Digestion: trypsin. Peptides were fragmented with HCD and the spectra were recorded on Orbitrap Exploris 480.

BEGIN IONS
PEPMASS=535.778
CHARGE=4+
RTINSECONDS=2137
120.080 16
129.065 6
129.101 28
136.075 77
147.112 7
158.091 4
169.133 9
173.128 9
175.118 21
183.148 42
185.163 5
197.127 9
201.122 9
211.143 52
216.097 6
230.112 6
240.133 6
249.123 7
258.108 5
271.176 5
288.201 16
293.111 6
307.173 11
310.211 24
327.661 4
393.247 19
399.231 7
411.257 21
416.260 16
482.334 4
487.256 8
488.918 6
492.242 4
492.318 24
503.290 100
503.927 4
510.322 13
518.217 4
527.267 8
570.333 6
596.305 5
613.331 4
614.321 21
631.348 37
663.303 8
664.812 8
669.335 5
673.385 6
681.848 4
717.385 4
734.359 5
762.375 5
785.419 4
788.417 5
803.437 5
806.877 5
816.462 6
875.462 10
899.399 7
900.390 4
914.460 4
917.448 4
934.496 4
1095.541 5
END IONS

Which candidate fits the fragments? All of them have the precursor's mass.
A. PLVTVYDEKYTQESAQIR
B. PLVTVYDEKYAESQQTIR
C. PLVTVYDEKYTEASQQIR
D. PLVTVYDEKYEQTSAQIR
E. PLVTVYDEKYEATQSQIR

E = PLVTVYDEKYEATQSQIR.

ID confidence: secure
Peak annotations: {"y4": 503.290, "imm(Y)": 136.075, "b2": 211.143, "a2": 183.148, "y5": 631.348, "b5-H2O": 492.318, "b3": 310.211, "y5-NH3": 614.321, "y1": 175.118, "b4": 411.257, "b4-H2O": 393.247, "y3": 416.260, "y2": 288.201, "b5": 510.322, "y5-H2O++": 307.173, "internal-VT": 201.122, "internal-VT-CO": 173.128, "y3-NH3": 399.231, "b6": 673.385, "internal-YE": 293.111, "internal-QS": 216.097, "internal-TQ": 230.112, "b7": 788.417, "y13-H2O++": 806.877, "y12++": 734.359, "b11++": 669.335, "y9": 1095.541, "b10-NH3++": 596.305, "y7": 803.437, "y2-NH3": 271.176, "a5": 482.334, "y8-H2O": 914.460, "y7-H2O": 785.419, "y1-NH3": 158.091, "internal-KYEA": 492.242, "y5-H2O": 613.331, "b8": 917.448}